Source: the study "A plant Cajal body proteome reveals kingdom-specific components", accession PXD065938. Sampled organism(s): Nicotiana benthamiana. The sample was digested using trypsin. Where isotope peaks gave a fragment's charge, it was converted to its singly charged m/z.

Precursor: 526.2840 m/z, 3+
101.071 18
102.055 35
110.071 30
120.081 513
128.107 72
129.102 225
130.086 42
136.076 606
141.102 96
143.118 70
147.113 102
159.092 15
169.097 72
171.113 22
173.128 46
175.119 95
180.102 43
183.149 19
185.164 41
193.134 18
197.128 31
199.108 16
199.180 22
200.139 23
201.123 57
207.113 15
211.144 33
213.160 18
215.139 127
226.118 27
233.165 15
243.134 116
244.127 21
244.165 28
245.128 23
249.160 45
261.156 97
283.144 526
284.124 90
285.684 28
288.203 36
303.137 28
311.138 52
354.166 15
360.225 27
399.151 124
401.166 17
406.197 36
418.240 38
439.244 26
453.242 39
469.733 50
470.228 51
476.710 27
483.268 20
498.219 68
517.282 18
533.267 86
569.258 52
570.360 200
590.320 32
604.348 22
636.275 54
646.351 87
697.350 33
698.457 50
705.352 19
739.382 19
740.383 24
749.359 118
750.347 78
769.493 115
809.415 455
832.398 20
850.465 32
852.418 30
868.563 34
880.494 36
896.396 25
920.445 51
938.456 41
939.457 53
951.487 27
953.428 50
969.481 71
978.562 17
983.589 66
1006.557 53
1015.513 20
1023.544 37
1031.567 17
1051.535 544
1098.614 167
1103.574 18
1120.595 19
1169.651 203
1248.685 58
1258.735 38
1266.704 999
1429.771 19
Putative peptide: FYPADDVAKPLVNK (confidence 99%)
Modified residues: none | Elemental formula: C74H113N17O21 | Calculated monoisotopic mass: 1575.8297 Da | Explained intensity: 58% | Backbone bonds with an ion: 12 of 13 | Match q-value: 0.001 | Measured neutral mass: 1575.830 Da
Peak assignments: y12 = 1266.70 | Y immonium = 136.08 | a2 = 283.14 | F immonium = 120.08 | y1-H2O = 129.10 | y11 = 1169.65 | y5 = 570.36 | y10 = 1098.61 | PADD internal = 399.15 | y7 = 769.49 | y1 = 147.11 | y2 = 261.16 | PA-CO internal = 141.10 | PAD internal = 284.12 | PA internal = 169.10 | VA-CO internal = 143.12 | PADDV internal = 498.22 | y9 = 983.59 | y12-H2O = 1248.69 | PADDVA internal = 569.26 | b2 = 311.14 | y6 = 698.46 | y1-NH3 = 130.09 | LV-CO internal = 185.16 | y8 = 868.56 | PL internal = 211.14 | y5^2 = 285.68 | y3 = 360.23 | AK internal = 200.14 | VA internal = 171.11 | y2-NH3 = 244.13 | y13 = 1429.77 | PL-CO internal = 183.15 | LV internal = 213.16 | ADDV internal = 401.17